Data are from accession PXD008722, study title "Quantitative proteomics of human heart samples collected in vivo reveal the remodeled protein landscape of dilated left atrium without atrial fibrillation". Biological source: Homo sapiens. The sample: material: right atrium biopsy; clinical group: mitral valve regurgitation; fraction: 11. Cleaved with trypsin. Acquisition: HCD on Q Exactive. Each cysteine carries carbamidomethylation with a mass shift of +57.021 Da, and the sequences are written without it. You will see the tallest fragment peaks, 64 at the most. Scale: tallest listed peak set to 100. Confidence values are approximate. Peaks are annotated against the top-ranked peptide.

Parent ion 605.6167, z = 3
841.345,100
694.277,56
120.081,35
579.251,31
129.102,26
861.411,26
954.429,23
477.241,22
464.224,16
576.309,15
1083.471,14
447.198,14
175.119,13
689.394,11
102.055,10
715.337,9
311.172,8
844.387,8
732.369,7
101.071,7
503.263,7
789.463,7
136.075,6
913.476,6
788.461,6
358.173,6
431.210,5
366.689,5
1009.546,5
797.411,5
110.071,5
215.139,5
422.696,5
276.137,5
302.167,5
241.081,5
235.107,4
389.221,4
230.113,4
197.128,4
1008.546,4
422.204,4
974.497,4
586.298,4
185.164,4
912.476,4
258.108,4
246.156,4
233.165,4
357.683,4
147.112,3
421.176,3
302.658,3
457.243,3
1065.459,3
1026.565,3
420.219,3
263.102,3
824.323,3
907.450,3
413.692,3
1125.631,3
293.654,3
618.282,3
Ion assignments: 101.071: immonium Q; 102.055: immonium E; 120.081: immonium F; 175.119: y1; 230.113: TQ internal; 235.107: FD-CO internal; 246.156: y2; 258.108: QE internal; 263.102: FD internal; 276.137: b2; 293.654: b5-H2O++; 302.658: b5++; 357.683: b6-H2O++; 358.173: b6-NH3++; 366.689: b6++; 389.221: b3; 421.176: y6++; 422.204: b7-H2O++; 422.696: b7-NH3++; 431.210: b7++; 447.198: y3-NH3; 457.243: LNTQ internal; 464.224: y3; 503.263: b4; 579.251: y4; 586.298: b5-H2O; 694.277: y5; 715.337: b6-NH3; 732.369: b6; 797.411: b7-CH4SO; 824.323: y6-NH3; 841.345: y6; 844.387: b7-NH3; 861.411: b7; 954.429: y7; 974.497: b8; 1065.459: y8-H2O; 1083.471: y8
Call: M[Oxidation]KLNTQEIFDDW[Dioxidation]AR
Match confidence: 0.90
Mass error: -1.2 ppm; Share of listed intensity explained: 73%; Bonds covered: 12 of 13; Protein's organism: Homo sapiens; Precursor neutral mass: 1813.828 Da